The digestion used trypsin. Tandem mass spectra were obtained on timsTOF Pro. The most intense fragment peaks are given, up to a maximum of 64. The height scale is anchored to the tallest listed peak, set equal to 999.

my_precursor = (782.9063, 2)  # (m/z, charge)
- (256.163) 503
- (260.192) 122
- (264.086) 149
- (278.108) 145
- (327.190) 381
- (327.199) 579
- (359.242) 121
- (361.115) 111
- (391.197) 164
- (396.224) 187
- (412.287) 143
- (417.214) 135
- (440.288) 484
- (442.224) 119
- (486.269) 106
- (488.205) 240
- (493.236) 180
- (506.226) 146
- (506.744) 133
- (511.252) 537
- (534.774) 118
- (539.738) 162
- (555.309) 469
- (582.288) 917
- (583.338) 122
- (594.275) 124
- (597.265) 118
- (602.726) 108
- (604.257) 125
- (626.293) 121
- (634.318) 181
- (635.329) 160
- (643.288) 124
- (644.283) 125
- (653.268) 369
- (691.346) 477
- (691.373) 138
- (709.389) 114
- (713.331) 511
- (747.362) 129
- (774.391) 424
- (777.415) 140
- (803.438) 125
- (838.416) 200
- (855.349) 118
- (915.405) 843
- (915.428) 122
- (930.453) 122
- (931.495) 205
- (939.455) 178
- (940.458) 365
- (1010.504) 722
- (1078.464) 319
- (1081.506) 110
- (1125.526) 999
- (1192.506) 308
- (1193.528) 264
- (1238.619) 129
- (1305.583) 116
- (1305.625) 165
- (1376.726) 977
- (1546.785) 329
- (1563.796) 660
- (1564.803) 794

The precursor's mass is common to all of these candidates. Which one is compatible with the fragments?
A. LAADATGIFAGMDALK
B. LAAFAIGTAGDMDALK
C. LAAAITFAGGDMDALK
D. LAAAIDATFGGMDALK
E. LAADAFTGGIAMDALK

Option: D; peptide: LAAAIDATFGGMDALK.

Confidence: secure, 99%
Annotated peaks: {"260.192": "y2", "634.318": "y6", "691.346": "y7", "838.416": "y8", "939.455": "y9", "1010.504": "y10", "1125.526": "y11", "1238.619": "y12", "256.163": "b3", "327.199": "b4", "440.288": "b5", "555.309": "b6", "931.495": "b10", "1305.625": "b14", "709.389": "b8-H2O", "774.391": "precursor-NH3++", "1564.803": "precursor", "361.115": "int GGMD"}